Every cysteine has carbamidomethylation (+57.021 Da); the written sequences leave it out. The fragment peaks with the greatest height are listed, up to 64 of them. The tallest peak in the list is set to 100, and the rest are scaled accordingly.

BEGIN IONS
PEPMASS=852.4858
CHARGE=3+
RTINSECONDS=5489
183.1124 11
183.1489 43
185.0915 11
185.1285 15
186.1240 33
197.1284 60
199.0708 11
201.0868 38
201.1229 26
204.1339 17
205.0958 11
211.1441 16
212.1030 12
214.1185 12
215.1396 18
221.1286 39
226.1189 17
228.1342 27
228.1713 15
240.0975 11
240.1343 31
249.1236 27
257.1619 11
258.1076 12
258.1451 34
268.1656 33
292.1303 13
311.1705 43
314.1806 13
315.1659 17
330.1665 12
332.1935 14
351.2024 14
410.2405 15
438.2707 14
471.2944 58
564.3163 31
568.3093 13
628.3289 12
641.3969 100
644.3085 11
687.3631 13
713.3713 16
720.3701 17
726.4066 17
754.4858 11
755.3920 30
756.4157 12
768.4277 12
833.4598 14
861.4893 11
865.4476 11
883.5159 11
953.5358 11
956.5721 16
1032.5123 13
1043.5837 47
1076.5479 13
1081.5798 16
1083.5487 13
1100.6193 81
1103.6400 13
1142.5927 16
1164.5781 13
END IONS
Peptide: KQEIEKPVAVSELFTTLPIVQGK as its M+1 isotope
Match probability: 85%
Next best: something else - 15%
Modified residues: none | Matched intensity: 30% | Cleavages seen: 9 of 22 | Source protein: Ribonuclease P protein subunit p30 (RPP30, P78346) | Residues: 45-67 | Observed mass: 2554.436 Da (M+1 peak) | Order not fixed by the main ion series: K1-Q2, E3-E5, P7-L13, P18-V20, G22-K23
Interpreted peaks: 641.40 y6, 258.15 AVS internal, 268.17 PVA internal, 186.12 y2-H2O, 240.13 b2-NH3, 315.17 y3-NH3, 204.13 y2, 726.41 b13^2, 956.57 y9, 438.27 PIVQ internal, 332.19 y3, 314.18 y3-H2O, 1103.64 y10, 628.33 b5, 330.17 SEL internal, 756.42 b6, 257.16 b2, 754.49 y7, 185.09 b3-NH3^2

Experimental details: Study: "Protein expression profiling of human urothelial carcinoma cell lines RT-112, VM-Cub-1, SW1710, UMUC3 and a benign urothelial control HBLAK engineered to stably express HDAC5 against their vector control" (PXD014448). The biological material was derived from Homo sapiens. The study examines how stable lentiviral overexpression of HDAC5 changes the proteome of four urothelial carcinoma cell lines (RT112, VM-Cub-1, SW1710, UM-UC-3), each compared with its vector-only control. A benign immortalized urothelial cell line (HBLAK) with vector only was included as a non-cancerous reference. The proteins were cleaved with trypsin. Mass spectrometer Q Exactive, fragmentation HCD.